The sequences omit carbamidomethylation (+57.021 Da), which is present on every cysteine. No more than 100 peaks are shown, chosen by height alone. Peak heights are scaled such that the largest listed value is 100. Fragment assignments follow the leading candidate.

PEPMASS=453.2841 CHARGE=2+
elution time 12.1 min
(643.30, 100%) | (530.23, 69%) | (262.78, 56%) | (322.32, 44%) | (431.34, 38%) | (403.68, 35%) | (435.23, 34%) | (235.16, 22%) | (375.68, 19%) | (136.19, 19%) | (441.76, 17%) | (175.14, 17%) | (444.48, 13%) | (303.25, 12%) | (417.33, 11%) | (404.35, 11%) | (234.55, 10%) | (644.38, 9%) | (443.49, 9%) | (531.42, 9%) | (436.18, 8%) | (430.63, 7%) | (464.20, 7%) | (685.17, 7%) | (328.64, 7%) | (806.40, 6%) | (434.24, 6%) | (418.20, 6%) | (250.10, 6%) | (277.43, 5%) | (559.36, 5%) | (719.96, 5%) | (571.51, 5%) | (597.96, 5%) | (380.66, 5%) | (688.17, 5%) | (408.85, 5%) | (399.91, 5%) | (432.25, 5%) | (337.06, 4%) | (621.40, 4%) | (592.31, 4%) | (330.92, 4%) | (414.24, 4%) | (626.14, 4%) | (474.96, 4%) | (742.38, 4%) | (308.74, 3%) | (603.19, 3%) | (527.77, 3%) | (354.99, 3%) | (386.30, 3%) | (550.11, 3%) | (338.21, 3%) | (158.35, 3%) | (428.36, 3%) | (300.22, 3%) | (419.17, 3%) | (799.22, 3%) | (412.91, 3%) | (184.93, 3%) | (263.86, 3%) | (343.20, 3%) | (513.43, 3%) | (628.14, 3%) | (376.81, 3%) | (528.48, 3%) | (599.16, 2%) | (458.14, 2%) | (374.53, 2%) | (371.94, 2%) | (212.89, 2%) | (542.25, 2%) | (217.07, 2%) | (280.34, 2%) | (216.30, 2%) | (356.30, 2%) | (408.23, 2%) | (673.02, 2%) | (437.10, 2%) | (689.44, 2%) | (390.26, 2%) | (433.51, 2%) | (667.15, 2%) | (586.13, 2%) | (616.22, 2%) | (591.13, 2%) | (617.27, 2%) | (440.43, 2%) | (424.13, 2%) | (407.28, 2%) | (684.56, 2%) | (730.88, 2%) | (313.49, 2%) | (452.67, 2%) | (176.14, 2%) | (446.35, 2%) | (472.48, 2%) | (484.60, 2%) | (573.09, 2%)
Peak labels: 643.30 y5, 530.23 y4, 322.32 y5++, 431.34 y3, 403.68 y6++, 235.16 a2, 136.19 imm(Y), 175.14 y1, 444.48 precursor-H2O++, 303.25 y2, 644.38 y5 13C, 531.42 y4 13C, 806.40 y6, 432.25 y3 13C, 414.24 y3-NH3, 603.19 b5
Best candidate: VYIVQKR
Confidence: secure
Modified residues: none
Chemical formula: C42H72N12O10
Calculated monoisotopic mass: 904.5494 Da
Mass error: +4.6 ppm
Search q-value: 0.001

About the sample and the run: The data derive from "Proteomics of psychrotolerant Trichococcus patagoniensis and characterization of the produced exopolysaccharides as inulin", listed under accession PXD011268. The sample under study is from Trichococcus patagoniensis. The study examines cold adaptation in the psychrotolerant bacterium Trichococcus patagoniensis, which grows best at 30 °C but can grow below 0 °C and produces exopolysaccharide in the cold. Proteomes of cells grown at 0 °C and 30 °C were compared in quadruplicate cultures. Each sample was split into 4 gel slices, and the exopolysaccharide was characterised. The digest was prepared with trypsin. Recorded with CID fragmentation (instrument: LTQ Orbitrap). Fragments were measured at unit resolution, so match them within 0.5 m/z.